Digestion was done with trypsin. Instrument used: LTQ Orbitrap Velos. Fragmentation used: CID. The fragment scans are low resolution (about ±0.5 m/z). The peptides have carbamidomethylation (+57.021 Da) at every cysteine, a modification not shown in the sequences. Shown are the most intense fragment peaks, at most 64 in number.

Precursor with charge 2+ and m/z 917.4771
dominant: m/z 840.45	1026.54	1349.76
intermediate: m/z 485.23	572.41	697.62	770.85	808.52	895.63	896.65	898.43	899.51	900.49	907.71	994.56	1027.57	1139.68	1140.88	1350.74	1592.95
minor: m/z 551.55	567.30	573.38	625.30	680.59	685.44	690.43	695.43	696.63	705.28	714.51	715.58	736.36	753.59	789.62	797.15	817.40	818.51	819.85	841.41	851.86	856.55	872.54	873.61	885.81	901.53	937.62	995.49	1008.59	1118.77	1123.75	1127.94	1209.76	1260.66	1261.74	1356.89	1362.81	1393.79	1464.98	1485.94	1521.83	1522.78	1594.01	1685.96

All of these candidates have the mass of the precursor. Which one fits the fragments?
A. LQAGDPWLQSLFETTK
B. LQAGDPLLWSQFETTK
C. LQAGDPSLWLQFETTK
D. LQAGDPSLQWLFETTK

B, i.e. LQAGDPLLWSQFETTK. Count the b and y ions that match: 10 for A, 17 for B, 11 for C and 10 for D.

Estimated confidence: 99%
What each peak is:
485.23: b5
625.30: y5
695.43: b7
736.36: y6-NH3
797.15: y14^2
808.52: b8
840.45: y7
841.41: y7+i
994.56: b9
995.49: b9+i
1008.59: y8-H2O
1026.54: y8
1027.57: y8+i
1139.68: y9
1209.76: b11
1349.76: y11
1350.74: y11+i
1356.89: b12
1485.94: b13
1521.83: y13
1522.78: y13+i
1592.95: y14
1594.01: y14+i